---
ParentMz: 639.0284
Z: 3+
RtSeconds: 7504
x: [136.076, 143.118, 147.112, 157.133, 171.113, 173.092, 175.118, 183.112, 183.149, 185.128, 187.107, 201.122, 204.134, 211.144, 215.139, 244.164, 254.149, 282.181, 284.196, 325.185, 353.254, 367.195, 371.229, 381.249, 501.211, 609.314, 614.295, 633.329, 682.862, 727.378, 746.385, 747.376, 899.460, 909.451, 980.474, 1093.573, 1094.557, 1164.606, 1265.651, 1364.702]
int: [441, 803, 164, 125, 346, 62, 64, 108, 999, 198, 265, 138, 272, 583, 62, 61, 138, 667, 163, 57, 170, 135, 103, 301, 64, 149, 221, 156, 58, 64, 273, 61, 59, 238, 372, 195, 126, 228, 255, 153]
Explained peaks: 136.076: Imm-Y; 143.118: a2; 147.112: y1; 157.133: internal LA-CO; 171.113: b2; 173.092: internal TA; 183.112: internal VT-H2O; 183.149: internal IP-CO; 185.128: internal LA; 187.107: y2-NH3; 201.122: internal VT; 204.134: y2; 211.144: internal IP; 282.181: internal PLA; 284.196: internal LAV; 353.254: a4; 367.195: y3; 371.229: internal AVVT; 381.249: b4; 501.211: internal AYHE; 609.314: y5; 633.329: y11^2; 682.862: y12^2; 746.385: y6; 909.451: y7; 980.474: y8; 1093.573: y9; 1164.606: y10; 1265.651: y11; 1364.702: y12
Putative peptide: GIPLAVVTAIAYHELYGK - 99%
PTMs: none | Monoisotopic mass: 1914.0615 Da | Explained intensity: 90% | Cleavages seen: 13 of 17 | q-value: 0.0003 | Neutral mass: 1914.063 Da | Stretches of unproven order: G1-I2, P3-L4, A5-V6, E14-L15

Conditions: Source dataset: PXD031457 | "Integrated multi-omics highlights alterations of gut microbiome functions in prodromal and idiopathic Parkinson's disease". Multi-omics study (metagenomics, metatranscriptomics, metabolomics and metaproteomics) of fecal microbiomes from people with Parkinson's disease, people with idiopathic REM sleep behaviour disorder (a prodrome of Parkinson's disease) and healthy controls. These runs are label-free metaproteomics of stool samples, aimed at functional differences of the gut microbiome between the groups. Recorded for this sample: organism: human gut metagenome; material: feces. Cleaved with trypsin. MS/MS acquired on Q Exactive HF.